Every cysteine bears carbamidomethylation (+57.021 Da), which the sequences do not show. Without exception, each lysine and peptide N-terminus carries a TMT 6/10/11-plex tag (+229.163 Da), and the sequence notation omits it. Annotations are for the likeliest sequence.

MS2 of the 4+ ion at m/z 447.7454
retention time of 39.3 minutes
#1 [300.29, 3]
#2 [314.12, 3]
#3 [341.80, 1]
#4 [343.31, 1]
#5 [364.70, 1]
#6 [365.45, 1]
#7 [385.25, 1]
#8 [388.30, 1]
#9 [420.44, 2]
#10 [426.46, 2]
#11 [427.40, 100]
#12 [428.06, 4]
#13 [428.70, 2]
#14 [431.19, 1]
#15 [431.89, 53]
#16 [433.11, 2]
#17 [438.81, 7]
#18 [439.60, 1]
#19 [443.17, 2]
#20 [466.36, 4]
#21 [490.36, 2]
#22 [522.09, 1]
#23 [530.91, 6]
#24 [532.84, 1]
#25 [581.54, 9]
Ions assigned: 466.36 (y7^2) | 530.91 (y8^2) | 581.54 (y9^2)
ID: IM(ox)HTEGFWRPLR
ID confidence: 90%
Mods: oxidation on M2; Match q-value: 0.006; Observed mass: 1786.952 Da; Order not fixed by the main ion series: I1-H3, G6-R12

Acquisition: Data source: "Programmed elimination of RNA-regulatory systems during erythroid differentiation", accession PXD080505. Species listed for the study: Homo sapiens and Mus musculus. Sorted reticulocytes lysed in urea, reduced/alkylated, chloroform-methanol precipitated, Trypsin/LysC digested, TMT labeled, pooled, basic pH reversed-phase fractionated (12 fractions), nanoLC on Accucore C18, Orbitrap Lumos/Ascend with FAIMS in SPS-MS3 mode. Enzyme used for proteolysis: trypsin. The fragments were produced by CID. Fragment m/z values are accurate only to about 0.5.